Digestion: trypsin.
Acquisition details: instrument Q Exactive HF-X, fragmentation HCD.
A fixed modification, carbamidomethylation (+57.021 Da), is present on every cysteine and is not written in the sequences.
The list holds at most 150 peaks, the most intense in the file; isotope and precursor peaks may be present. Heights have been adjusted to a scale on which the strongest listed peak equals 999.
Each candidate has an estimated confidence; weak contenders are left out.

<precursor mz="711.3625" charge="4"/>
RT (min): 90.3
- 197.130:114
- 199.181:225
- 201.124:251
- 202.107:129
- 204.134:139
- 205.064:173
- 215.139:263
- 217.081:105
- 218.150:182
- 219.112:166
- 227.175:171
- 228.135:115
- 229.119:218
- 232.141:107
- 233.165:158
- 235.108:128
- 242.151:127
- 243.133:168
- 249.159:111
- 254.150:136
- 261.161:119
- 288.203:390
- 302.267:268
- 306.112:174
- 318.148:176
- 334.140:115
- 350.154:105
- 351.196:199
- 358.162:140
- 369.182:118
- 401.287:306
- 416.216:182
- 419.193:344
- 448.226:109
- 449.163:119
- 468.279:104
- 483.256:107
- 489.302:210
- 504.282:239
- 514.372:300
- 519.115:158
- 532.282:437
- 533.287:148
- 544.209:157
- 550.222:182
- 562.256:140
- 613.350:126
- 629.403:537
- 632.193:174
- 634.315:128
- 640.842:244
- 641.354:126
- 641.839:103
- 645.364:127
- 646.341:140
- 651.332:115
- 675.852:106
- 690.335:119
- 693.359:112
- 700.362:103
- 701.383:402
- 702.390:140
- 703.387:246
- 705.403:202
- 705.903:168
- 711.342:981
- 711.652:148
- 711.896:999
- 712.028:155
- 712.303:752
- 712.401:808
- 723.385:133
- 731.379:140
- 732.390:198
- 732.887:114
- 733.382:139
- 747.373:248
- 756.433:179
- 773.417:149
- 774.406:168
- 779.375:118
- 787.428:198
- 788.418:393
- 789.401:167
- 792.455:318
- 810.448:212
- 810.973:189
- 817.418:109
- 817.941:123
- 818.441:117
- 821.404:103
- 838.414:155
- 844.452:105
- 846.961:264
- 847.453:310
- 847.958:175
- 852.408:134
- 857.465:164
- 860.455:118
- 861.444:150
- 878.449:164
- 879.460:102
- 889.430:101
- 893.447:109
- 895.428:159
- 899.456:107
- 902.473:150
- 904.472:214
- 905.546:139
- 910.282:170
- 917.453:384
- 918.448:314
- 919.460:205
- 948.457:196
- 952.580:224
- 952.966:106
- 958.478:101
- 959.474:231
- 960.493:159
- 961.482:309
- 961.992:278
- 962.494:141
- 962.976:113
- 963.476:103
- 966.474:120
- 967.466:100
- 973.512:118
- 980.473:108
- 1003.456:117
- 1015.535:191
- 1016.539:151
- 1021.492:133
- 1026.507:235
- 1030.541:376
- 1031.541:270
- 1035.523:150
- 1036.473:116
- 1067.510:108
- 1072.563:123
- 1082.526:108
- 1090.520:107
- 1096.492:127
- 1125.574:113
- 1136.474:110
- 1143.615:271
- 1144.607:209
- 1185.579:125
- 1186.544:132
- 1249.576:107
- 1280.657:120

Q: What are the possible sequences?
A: ITGM[Oxidation]LLEM[Oxidation]DNGELLHLLESPDSLAAK
How sure: 99%
Also possible: nothing close

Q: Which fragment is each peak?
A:
mz,ion
197.130,b2-18
201.124,y2-17
215.139,b2
218.150,y2
254.150,b3-18
306.112,internal-TGM[Oxidation]
318.148,internal-GM[Oxidation]L
351.196,y7(2+)
419.193,b4
468.279,b5-64
489.302,y5
504.282,a5
532.282,b5
533.287,b5+i
640.842,y12(2+)
645.364,b6
690.335,y19(3+)
701.383,y7
702.390,y7+i
774.406,b7
788.418,y8
846.961,y16(2+)
899.456,y9-18
917.453,y9
952.966,y18-17(2+)
961.482,y18(2+)
961.992,y18(2+)+i
962.494,y18(2+)+2i
1026.507,y19-17(2+)
1030.541,y10
1031.541,y10+i
1036.473,b9
1090.520,y20-18(2+)
1143.615,y11

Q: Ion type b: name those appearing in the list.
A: b2, b4, b5, b6, b7 and b9.

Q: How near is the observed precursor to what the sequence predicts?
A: The calculated m/z comes out at 711.3608, for an error of +2.4 ppm.

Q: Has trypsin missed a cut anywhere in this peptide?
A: Missed sites: 0.